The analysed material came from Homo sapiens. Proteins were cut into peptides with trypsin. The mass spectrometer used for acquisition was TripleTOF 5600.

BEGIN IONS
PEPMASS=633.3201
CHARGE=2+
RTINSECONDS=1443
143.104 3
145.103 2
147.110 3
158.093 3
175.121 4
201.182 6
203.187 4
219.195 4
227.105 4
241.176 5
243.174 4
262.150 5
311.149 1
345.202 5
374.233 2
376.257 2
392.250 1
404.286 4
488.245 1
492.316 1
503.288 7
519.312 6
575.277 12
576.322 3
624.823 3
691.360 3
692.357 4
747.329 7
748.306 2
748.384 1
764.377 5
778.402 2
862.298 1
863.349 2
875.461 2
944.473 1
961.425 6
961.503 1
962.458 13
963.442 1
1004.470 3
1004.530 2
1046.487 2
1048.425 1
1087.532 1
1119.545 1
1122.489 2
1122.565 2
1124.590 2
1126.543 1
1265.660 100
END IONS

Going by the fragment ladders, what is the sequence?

Precursor record: m/z 633.3201 | charge 2+ | neutral mass 1264.626 Da.

With water plus a proton (19.018) as the starting point, the y ladder from the C-terminus reads:
y1 175.121: +156.103 = R
y2 262.150: +87.029 = S
y4 488.245: +226.095 = tentatively E + P, order unknown
y5 575.277: +87.032 = S
y7 747.329: +172.052 = tentatively D + G, order unknown
How far from the last y ion to MH+? 518.30 = tentatively D + V, after taking off the terminal +304.21, order unknown

From a start of one proton (1.007), the b ions read from the N-terminal end:
b1 404.286: +403.279 = V with the terminal +304.21
b2 519.312: +115.026 = D
b3 576.322: +57.010 = G
b4 691.360: +115.038 = D
b5 778.402: +87.042 = S

The steps fix [iTRAQ8plex]-VDGDS<226.095>SR, where a mass stands for residues that they leave open.

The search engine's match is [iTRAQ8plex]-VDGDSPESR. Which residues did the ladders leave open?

226.095 Da is PE, whose residues add up to 226.095.
The whole peptide comes to 1264.620 Da, against 1264.626 measured.

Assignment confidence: 0.99
Ions assigned:
y1: 175.121
y2: 262.150
y4: 488.245
y5: 575.277
y7: 747.329
b1: 404.286
b2: 519.312
b3: 576.322
b4: 691.360
b5: 778.402
b7: 1004.470
y1-NH3: 158.093